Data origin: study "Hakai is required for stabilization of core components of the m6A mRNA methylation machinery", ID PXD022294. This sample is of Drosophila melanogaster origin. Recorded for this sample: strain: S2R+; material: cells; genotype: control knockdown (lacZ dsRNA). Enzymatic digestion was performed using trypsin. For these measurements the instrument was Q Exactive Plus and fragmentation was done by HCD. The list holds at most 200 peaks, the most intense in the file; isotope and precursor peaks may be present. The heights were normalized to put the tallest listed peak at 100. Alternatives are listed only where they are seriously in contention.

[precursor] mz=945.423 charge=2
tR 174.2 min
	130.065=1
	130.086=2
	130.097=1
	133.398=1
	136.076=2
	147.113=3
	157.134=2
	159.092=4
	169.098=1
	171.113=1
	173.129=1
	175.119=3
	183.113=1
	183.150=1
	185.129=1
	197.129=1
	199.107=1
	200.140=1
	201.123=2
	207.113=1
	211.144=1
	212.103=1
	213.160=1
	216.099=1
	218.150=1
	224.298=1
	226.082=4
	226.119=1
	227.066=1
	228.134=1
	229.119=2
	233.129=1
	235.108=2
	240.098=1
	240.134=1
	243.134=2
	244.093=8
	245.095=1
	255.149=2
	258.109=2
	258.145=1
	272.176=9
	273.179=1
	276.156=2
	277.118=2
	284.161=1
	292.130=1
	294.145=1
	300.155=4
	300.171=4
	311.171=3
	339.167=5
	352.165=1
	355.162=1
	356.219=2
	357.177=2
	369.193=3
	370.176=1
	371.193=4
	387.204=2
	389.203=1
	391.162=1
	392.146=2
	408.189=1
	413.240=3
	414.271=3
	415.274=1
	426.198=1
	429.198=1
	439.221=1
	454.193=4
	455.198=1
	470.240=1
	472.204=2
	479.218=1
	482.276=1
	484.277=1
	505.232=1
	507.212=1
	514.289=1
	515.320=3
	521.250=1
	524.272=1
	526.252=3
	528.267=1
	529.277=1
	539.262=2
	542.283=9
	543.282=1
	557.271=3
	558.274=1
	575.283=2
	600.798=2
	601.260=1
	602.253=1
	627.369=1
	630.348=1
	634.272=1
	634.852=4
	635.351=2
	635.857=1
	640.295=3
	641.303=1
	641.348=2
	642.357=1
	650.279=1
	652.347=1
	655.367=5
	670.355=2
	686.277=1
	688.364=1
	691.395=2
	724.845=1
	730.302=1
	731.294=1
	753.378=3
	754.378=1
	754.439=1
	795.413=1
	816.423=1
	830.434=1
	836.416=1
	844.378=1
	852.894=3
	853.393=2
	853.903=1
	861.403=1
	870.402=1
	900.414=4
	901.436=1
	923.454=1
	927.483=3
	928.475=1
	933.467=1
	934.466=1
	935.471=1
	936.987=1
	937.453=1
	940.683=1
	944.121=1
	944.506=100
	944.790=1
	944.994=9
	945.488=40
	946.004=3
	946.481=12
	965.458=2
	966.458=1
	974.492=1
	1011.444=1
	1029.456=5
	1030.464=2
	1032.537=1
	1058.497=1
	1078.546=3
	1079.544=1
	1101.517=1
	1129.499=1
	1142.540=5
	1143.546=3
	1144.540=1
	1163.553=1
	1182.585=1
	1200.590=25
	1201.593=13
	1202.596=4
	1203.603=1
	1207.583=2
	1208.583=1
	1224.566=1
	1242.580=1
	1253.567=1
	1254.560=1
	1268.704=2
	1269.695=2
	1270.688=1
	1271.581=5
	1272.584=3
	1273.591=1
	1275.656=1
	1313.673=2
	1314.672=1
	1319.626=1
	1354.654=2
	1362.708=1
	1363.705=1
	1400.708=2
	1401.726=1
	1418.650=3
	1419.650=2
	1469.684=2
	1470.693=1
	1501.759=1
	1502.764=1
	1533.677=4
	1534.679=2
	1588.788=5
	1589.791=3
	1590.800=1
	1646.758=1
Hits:
#1 ENLDFELEM(ox)LNSYEK: near certain
Mods: oxidation on M9
Calculated monoisotopic mass: 1888.8401 Da
Share of listed intensity explained: 22%
Organism: Drosophila melanogaster
What each peak is:
* 130.086 = y1-17
* 136.076 = Imm-Y
* 147.113 = y1
* 216.099 = a2
* 226.082 = b2-18
* 227.066 = b2-17
* 244.093 = b2
* 245.095 = b2 iso1
* 258.145 = y2-18
* 276.156 = y2
* 339.167 = b3-18
* 357.177 = b3
* 392.146 = DFE internal
* 439.221 = y3
* 454.193 = b4-18
* 455.198 = b4-18 iso1
* 472.204 = b4
* 505.232 = LDFE internal
* 526.252 = y4
* 601.260 = b5-18
* 640.295 = y5
* 641.303 = y5 iso1
* 730.302 = b6-18
* 731.294 = b6-17
* 753.378 = y6
* 754.378 = y6 iso1
* 836.416 = y7-64
* 844.378 = b7-17
* 861.403 = b7
* 900.414 = y7
* 965.458 = y8-64
* 966.458 = y8-64 iso1
* 1011.444 = y8-18
* 1029.456 = y8
* 1030.464 = y8 iso1
* 1078.546 = y9-64
* 1079.544 = y9-64 iso1
* 1142.540 = y9
* 1143.546 = y9 iso1
* 1144.540 = y9 iso2
* 1207.583 = y10-64
* 1208.583 = y10-64 iso1
* 1253.567 = y10-18
* 1254.560 = y10-18 iso1
* 1271.581 = y10
* 1272.584 = y10 iso1
* 1273.591 = y10 iso2
* 1354.654 = y11-64
* 1418.650 = y11
* 1419.650 = y11 iso1
* 1469.684 = y12-64
* 1470.693 = y12-64 iso1
* 1533.677 = y12
* 1534.679 = y12 iso1
* 1646.758 = y13